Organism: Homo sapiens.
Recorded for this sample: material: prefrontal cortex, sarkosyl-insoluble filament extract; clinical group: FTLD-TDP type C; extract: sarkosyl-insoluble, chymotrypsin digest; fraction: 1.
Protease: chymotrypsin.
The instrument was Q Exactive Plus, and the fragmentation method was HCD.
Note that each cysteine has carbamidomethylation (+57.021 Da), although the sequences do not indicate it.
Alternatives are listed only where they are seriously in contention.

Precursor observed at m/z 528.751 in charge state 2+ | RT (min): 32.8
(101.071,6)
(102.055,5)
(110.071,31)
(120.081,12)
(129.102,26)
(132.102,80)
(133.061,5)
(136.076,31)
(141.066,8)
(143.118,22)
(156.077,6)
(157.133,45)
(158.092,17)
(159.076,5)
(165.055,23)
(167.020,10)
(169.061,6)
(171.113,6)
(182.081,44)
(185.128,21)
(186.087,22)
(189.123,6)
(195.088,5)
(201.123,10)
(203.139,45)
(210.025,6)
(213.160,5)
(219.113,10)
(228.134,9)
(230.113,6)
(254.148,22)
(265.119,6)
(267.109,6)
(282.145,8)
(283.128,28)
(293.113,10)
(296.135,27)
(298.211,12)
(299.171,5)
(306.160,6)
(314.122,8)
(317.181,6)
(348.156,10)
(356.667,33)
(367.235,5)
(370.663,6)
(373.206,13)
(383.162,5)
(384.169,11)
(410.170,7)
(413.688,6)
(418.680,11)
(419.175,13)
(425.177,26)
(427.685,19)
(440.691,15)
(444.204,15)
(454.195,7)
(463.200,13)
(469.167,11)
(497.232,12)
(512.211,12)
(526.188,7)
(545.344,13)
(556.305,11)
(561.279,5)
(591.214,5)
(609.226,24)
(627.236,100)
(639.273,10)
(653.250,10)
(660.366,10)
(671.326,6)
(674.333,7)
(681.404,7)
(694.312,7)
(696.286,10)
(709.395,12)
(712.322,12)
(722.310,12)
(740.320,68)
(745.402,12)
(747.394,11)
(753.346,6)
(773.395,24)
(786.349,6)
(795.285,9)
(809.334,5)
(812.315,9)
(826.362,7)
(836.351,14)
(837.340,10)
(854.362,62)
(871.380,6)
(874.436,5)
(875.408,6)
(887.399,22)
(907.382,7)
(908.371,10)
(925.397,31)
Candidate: TGHESDINAI (99%)
Modified residues: none
Elemental formula: C43H69N13O18
Calculated mass: 1055.4884 Da
Explained intensity: 51%
Bond coverage: 8 of 9
Neutral mass: 1055.487 Da
Specificity: one end was not made by the enzyme
Ion assignments: 132.102 -> y(1), 203.139 -> y(2), 317.181 -> y(3), 159.076 -> b(2), 296.135 -> b(3), 425.177 -> b(4), 512.211 -> b(5), 627.236 -> b(6), 314.122 -> b(6)++, 740.320 -> b(7), 370.663 -> b(7)++, 854.362 -> b(8), 427.685 -> b(8)++, 925.397 -> b(9), 463.200 -> b(9)++, 185.128 -> y(2)-H2O, 299.171 -> y(3)-H2O, 141.066 -> b(2)-H2O, 609.226 -> b(6)-H2O, 722.310 -> b(7)-H2O, 836.351 -> b(8)-H2O, 837.340 -> b(8)-NH3, 418.680 -> b(8)-H2O++, 419.175 -> b(8)-NH3++, 907.382 -> b(9)-H2O, 908.371 -> b(9)-NH3, 454.195 -> b(9)-H2O++, 712.322 -> a(7), 826.362 -> a(8), 158.092 -> internal-NA-CO, 186.087 -> internal-NA, 195.088 -> internal-GH, 228.134 -> internal-IN, 267.109 -> internal-HE, 469.167 -> internal-HESD, 102.055 -> immonium E, 110.071 -> immonium H